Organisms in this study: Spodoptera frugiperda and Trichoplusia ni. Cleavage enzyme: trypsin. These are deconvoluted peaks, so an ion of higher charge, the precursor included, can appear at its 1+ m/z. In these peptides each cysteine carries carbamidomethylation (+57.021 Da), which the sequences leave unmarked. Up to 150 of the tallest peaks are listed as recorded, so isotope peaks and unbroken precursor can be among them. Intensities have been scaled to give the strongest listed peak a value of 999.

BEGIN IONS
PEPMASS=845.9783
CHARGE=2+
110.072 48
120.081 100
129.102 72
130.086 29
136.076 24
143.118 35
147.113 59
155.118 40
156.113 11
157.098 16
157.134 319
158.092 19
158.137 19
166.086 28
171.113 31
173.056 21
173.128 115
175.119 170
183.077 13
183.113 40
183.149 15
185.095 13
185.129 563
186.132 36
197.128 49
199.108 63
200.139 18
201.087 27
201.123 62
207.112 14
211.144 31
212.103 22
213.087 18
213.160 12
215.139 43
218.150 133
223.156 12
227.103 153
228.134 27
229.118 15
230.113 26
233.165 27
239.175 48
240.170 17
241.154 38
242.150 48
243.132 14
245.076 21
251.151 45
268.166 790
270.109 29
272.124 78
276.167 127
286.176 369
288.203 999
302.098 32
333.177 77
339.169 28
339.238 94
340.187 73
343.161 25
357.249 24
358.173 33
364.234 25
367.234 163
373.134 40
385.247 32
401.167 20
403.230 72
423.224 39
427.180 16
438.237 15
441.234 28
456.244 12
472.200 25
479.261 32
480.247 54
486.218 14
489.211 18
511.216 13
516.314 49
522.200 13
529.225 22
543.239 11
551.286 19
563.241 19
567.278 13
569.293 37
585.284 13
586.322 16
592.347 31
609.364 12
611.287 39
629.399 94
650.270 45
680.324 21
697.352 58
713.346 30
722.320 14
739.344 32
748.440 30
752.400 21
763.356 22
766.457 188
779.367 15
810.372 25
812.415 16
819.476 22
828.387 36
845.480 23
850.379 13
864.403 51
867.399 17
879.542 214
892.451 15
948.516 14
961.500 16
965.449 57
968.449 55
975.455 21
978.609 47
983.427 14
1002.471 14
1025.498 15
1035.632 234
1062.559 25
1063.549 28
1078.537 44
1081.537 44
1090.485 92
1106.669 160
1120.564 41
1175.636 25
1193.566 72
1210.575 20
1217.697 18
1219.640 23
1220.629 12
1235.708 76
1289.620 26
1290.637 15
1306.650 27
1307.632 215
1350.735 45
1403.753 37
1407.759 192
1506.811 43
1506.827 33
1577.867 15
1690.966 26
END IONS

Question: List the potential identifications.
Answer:
- LAVGDEAGVLHLIDIR, probability 0.99

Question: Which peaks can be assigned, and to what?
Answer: 110.072 Imm-H, 129.102 internal VG-CO, 143.118 internal AV-CO, 157.098 internal VG, 157.134 a2+, 158.092 y1-NH3+, 158.137 a2+ isotope, 171.113 internal AV, 173.056 internal GD, 175.119 y1+, 183.077 internal EA-H2O, 185.129 b2+, 186.132 b2+ isotope, 201.087 internal EA, 201.123 internal ID-CO, 213.160 internal VL, 223.156 internal LH-CO, 228.134 internal AVG, 229.118 internal ID, 245.076 internal DE, 251.151 internal LH, 272.124 internal VGD, 288.203 y2+, 302.098 internal GDE, 343.161 internal AVGD, 364.234 internal LHL, 373.134 internal GDEA, 401.167 internal VGDE, 403.230 y3+, 438.237 b5-H2O+, 456.244 b5+, 479.261 internal HLID, 516.314 y4+, 567.278 b6-H2O+, 585.284 b6+, 629.399 y5+, 713.346 b8+, 748.440 y6-H2O+, 766.457 y6+, 812.415 b9+, 879.542 y7+, 978.609 y8+, 1035.632 y9+, 1062.559 b11+, 1106.669 y10+, 1175.636 b12+, 1217.697 y11-H2O+, 1235.708 y11+, 1350.735 y12+, 1403.753 b14+, 1407.759 y13+, 1506.827 y14+, 1577.867 y15+

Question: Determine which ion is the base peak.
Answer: You are looking at y2+ at m/z 288.203, which corresponds to the last 2 residues (IR), charge 1+.

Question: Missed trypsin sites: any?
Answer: No.